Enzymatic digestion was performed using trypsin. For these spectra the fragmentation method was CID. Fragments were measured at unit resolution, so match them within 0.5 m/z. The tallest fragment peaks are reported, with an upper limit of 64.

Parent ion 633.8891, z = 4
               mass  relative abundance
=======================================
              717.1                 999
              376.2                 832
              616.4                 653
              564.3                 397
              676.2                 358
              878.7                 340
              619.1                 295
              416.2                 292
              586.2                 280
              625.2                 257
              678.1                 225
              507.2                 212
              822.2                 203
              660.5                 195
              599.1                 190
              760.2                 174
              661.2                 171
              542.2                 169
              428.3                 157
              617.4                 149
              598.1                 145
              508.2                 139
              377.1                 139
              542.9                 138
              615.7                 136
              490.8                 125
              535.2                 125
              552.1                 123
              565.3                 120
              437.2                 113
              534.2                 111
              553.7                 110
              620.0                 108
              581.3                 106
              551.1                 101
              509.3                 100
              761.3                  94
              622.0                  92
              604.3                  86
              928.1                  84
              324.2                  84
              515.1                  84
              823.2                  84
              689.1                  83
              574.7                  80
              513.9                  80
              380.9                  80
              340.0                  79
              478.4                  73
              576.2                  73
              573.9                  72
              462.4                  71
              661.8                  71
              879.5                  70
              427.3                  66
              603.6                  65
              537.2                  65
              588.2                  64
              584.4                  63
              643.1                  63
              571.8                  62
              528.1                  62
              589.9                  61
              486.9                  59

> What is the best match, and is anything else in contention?
[TMT6plex]-EVLASHLVQLIPILVNGMK[TMT6plex] (0.99)

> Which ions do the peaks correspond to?
376.2: y1+ | 507.2: y2+ | 564.3: y3+ | 678.1: y4+ | 660.5: b10++ | 717.1: b11++ | 822.2: b13++ | 878.7: b14++ | 928.1: b15++ | 377.1: y1+ isotope | 565.3: y3+ isotope

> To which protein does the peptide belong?
Transportin-2 (TNPO2, O14787), residues 289 to 307.

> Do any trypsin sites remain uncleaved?
None.

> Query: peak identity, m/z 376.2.
The annotation at m/z 376.2 is y1+, which stands for the last residue (K), charge 1+.